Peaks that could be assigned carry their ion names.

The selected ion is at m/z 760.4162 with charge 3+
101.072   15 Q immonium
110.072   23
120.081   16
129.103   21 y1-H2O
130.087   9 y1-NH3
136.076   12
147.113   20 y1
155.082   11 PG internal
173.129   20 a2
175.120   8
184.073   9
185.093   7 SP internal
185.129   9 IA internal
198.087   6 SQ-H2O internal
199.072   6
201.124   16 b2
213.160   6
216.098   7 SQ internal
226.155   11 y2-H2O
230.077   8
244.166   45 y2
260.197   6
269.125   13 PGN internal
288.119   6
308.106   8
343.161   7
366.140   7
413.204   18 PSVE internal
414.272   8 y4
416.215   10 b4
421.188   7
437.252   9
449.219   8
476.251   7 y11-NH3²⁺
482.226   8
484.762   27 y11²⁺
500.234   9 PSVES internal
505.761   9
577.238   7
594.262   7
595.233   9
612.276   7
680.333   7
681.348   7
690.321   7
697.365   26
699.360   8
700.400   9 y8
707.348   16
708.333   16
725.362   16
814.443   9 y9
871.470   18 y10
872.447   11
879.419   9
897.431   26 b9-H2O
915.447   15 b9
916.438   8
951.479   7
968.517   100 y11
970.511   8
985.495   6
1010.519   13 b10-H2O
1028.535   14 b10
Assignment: LSQSPSVESIIAVPGNGGTAGLPK
Certainty: secure
Calculated monoisotopic mass: 2278.2169 Da
Precursor error: +4.3 ppm
Explained intensity: 59%
Cleavages seen: 11 of 23
Source protein: Phosphoribosylformylglycinamidine cyclo-ligase (NCU00177, Q7RXB0)
Protein positions: 22-45
Protein's organism: Neurospora crassa
Residues the ladder does not order: L1-S2, Q3-S4, P5-S9, I11-V13, G17-A20, G21-L22

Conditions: The sample analysed here came from Neurospora crassa. Sample details: strain: FGSC 2489; genotype: wild type; medium: Vogel's salts, pre-grown on 2% sucrose; treatment: D-galacturonic acid + L-rhamnose; dose: 1 mM each; time: 2 minute. Digestion: trypsin. The spectra were recorded on Q Exactive.